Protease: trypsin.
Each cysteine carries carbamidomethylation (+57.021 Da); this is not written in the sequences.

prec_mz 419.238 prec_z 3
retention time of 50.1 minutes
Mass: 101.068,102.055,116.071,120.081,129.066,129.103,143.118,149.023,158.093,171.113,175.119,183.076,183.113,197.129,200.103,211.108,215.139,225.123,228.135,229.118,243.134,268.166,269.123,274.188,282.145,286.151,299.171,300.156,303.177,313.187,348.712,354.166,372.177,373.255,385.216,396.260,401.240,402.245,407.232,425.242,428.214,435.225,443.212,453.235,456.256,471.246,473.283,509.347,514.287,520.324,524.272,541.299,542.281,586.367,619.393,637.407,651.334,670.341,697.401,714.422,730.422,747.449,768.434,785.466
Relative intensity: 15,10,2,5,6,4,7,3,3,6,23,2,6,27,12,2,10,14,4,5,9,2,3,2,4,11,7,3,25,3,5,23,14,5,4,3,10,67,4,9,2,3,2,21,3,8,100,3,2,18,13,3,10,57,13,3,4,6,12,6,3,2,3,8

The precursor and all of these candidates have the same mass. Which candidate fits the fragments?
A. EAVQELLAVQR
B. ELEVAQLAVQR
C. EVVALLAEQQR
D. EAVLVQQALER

B.

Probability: 0.99
Fragment annotation: 175.119 (y1 +R), 303.177 (y2 +Q), 402.245 (y3 +V), 473.283 (y4 +A), 586.367 (y5 +L), 714.422 (y6 +Q), 785.466 (y7 +A), 243.134 (b2 +EL), 372.177 (b3 +E), 471.246 (b4 +V), 542.281 (b5 +A), 670.341 (b6 +Q), 158.093 (y1-NH3), 286.151 (y2-NH3), 385.216 (y3-NH3), 456.256 (y4-NH3), 697.401 (y6-NH3), 768.434 (y7-NH3), 225.123 (b2-H2O), 354.166 (b3-H2O), 453.235 (b4-H2O), 524.272 (b5-H2O), 102.055 (a1), 215.139 (a2), 514.287 (a5), 143.118 (int(VA-CO)), 171.113 (int(VA)), 200.103 (int(AQ)), 211.108 (int(EV-H2O)), 228.135 (int(VQ)), 229.118 (int(EV)), 282.145 (int(EVA-H2O)), 299.171 (int(VAQ)), 300.156 (int(EVA)), 313.187 (int(AQL)), 428.214 (int(EVAQ))
Likely co-fragmented peptide: AKVPLQVFVVR, 3+, precursor 419.27. Ions: 274.188 (y2), 373.255 (y3), 396.260 (b4), 509.347 (b5), 520.324 (y4), 619.393 (y5), 637.407 (b6), 747.449 (y6)